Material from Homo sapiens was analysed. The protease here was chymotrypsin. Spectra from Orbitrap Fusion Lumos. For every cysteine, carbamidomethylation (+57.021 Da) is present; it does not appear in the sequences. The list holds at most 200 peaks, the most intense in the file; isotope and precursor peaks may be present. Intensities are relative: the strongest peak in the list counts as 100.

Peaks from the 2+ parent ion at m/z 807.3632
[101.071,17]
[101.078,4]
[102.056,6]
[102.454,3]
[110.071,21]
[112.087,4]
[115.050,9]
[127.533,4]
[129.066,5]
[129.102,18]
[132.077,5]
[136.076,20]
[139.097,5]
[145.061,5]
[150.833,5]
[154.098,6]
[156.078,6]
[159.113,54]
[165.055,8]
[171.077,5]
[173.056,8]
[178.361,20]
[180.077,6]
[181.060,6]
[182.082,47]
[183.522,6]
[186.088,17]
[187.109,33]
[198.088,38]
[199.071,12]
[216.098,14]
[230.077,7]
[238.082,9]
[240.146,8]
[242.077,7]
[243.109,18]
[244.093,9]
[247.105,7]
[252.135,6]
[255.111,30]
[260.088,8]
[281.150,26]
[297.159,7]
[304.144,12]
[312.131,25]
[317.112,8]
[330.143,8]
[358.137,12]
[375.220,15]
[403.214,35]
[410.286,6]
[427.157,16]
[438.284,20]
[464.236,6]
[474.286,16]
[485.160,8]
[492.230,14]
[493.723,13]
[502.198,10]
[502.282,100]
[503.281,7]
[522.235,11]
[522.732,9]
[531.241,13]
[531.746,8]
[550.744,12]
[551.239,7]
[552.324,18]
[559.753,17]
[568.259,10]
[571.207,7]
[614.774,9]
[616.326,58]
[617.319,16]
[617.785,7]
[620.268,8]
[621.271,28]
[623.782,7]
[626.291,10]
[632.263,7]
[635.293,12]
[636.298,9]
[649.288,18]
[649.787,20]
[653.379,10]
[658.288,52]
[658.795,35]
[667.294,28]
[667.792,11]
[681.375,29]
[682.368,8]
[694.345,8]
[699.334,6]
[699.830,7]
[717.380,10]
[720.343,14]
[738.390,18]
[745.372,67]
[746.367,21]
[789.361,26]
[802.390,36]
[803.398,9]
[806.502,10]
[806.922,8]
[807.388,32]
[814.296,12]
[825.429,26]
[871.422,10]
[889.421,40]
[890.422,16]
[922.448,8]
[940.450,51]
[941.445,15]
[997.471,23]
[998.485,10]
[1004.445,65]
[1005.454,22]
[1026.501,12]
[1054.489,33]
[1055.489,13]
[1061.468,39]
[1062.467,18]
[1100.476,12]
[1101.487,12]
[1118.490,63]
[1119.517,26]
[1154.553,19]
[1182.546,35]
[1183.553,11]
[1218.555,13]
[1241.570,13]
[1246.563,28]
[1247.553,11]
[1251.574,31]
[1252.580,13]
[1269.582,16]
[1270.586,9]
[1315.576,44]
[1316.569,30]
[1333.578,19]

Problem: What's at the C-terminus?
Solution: Tyrosine (Y).

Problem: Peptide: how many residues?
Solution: The peptide has 15 residues.

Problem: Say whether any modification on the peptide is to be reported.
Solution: The answer is yes: oxidation on M2.

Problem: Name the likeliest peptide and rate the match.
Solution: RM(+15.99)VVNEGSDGGQSVY
Certainty: confident
Close rivals: none close

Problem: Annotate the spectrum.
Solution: 101.07 imm Q, 102.06 imm E, 112.09 imm R-17, 115.05 int. GG, 136.08 imm Y, 145.06 int. GS, 159.11 int. SV-28, 173.06 int. DG, 182.08 y1, 186.09 int. GQ, 187.11 int. SV, 198.09 int. QS-18, 216.10 int. QS, 230.08 int. DGG, 240.15 b2-64, 242.08 int. GSD-18, 243.11 int. GGQ, 244.09 int. NE, 260.09 int. GSD, 281.15 y2, 304.14 b2, 317.11 int. GSDG, 330.14 int. GGQS, 358.14 int. DGGQ, 375.22 a3, 403.21 b3, 438.28 b4-64, 474.29 a4, 493.72 b9-18^2, 502.28 b4, 503.28 b4 isotope, 522.24 b10-18^2, 522.73 b10-18^2 isotope, 531.24 b10^2, 531.75 b10^2 isotope, 550.74 b11-18^2, 551.24 b11-17^2, 552.32 b5-64, 559.75 b11^2, 614.77 b12-18^2, 616.33 b5, 623.78 b12^2, 658.29 b13-18^2, 658.80 b13-18^2 isotope, 667.29 b13^2, 667.79 b13^2 isotope, 681.38 b6-64, 738.39 b7-64, 745.37 b6, 802.39 b7, 803.40 b7 isotope, 825.43 b8-64, 871.42 b8-18, 889.42 b8, 890.42 b8 isotope, 940.45 b9-64, 997.47 b10-64, 1004.45 b9, 1005.45 b9 isotope, 1054.49 b11-64, 1055.49 b11-64 isotope, 1061.47 b10, 1062.47 b10 isotope, 1100.48 b11-18, 1101.49 b11-18 isotope, 1118.49 b11, 1182.55 b12-64, 1183.55 b12-64 isotope, 1218.56 a12, 1246.56 b12, 1269.58 b13-64, 1270.59 b13-64 isotope, 1315.58 b13-18, 1316.57 b13-18 isotope, 1333.58 b13

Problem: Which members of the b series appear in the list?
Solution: b2, b3, b4, b5, b6, b7, b8, b9, b10, b11, b12 and b13.

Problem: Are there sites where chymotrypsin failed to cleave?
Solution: Count: 0.